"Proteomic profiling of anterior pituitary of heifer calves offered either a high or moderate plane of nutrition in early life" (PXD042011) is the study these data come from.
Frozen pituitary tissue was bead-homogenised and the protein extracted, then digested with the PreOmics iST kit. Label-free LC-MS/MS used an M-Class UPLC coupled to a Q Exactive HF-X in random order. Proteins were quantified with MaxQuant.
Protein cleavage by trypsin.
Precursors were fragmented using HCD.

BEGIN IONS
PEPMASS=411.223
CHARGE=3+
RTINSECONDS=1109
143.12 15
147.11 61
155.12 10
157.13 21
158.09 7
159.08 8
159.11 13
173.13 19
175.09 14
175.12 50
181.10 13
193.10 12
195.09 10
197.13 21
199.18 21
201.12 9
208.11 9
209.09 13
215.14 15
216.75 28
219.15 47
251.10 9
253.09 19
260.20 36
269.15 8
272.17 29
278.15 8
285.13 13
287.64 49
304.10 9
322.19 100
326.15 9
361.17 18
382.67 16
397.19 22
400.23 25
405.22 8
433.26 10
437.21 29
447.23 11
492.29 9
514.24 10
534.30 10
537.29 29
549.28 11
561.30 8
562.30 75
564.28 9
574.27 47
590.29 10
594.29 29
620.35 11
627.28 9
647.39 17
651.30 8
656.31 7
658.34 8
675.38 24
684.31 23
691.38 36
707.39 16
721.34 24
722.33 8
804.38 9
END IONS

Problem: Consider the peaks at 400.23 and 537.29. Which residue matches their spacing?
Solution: The residue matching the gap of 137.06 is histidine (H), residue mass 137.06.

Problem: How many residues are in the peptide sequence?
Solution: 11 residues long.

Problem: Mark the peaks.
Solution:
  175.12 y1
  272.17 y2
  400.23 y3
  537.29 y4
  269.15 y4++
  707.39 y6
  447.23 y8++
  158.09 y1-NH3
  208.11 b2-H2O
  209.09 b2-NH3
  564.28 b6-H2O
  405.22 p-H2O+++

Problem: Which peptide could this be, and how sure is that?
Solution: QPLGEGLHQPR
Est. probability: 99%